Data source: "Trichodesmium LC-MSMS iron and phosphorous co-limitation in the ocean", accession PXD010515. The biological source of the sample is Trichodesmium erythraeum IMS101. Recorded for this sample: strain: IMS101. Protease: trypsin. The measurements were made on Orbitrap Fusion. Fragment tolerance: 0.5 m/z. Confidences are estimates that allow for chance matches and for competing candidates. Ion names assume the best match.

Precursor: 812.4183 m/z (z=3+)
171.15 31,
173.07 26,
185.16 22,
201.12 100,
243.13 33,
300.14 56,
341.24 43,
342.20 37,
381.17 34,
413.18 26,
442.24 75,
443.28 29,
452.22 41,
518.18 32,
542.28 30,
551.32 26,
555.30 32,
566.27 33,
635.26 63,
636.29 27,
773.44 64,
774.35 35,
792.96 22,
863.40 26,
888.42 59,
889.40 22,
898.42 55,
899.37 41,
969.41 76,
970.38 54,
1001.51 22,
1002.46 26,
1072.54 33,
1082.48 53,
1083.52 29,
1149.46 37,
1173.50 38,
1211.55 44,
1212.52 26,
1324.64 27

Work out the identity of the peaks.
m/z 173.07: y3++
m/z 442.24: y4
m/z 443.28: y4 M+1
m/z 555.30: y5
m/z 635.26: b5
m/z 636.29: b5 M+1
m/z 773.44: y7
m/z 863.40: b7
m/z 888.42: y8
m/z 889.40: y8 M+1
m/z 1001.51: y9
m/z 1072.54: y10
m/z 1149.46: b10
m/z 1173.50: y11

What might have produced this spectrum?
RSVYEPMQTGITAIDSMIPIGR (0.99)

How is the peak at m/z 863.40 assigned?
m/z: 863.40 | Ion: b7 | Description: the first 7 residues (RSVYEPM), charge 1+

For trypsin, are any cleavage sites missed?
Cleavage did not occur after R1; the total is 1.

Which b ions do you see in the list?
b5, b7 and b10.

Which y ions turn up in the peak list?
y3, y4, y5, y7, y8, y9, y10 and y11.